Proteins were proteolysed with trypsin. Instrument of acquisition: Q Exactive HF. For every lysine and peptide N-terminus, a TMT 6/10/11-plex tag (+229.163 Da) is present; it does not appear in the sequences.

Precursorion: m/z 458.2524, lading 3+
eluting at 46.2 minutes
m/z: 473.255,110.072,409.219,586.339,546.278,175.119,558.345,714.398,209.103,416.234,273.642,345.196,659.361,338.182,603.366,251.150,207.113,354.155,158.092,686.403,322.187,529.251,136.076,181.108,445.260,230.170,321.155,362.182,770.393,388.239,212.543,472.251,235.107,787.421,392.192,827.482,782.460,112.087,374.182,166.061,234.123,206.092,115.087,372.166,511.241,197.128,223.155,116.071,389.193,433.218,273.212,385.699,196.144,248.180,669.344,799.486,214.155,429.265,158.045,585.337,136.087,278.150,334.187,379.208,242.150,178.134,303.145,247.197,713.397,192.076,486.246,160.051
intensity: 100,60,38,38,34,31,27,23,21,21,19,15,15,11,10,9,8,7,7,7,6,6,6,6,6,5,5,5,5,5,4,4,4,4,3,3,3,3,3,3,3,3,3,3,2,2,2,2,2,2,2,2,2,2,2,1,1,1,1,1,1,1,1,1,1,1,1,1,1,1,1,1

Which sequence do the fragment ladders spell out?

The 3+ precursor at m/z 458.2524 corresponds to a neutral mass of 1371.735 Da.

Reading from the C-terminal end, the y series starts at water plus a proton (19.018):
y1 175.119: +156.101 = R
y2 338.182: +163.063 = Y
y3 409.219: +71.037 = A
y4 546.278: +137.059 = H
y5 659.361: +113.083 = L/I
y6 787.421: +128.060 = Q
Subtract the last y ion from the whole peptide (MH+): 585.32 = an unread stretch

b-ion ladder, read starting at the N-terminus, from a single proton (1.007):
b1 345.196: +344.189 = D with the terminal +229.16
b2 416.234: +71.038 = A
b3 473.255: +57.021 = G
b4 586.339: +113.084 = L/I
b5 714.398: +128.059 = Q
b6 827.482: +113.084 = L/I

The sequence assigned to this spectrum is DAGLQLHAYR, and its computed mass is 1371.746 Da. The masses do not tell L from I, so that choice is not read from the ladders.

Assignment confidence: 99%
Assigned peaks: H immonium (110.072), R-NH3 immonium (112.087), Y immonium (136.076), y1-NH3 (158.092), y1 (175.119), int HA-CO (181.108), int AY-CO (207.113), int HA (209.103), int LQ-CO (214.155), int LH-CO (223.155), cleaved tag (230.170), int AY (235.107), int LQ (242.150), int LH (251.150), y4^2 (273.642), y2-NH3 (321.155), int LHA (322.187), y2 (338.182), b1 (345.196), int HAY (372.166), int QLH (379.208), y6-NH3^2 (385.699), a2 (388.239), y3-NH3 (392.192), y3 (409.219), b2 (416.234), a3 (445.260), b3 (473.255), y4-NH3 (529.251), y4 (546.278), a4 (558.345), b4 (586.339), y5 (659.361), a5 (686.403), b5 (714.398), y6-NH3 (770.393), y6 (787.421), a6 (799.486), b6 (827.482)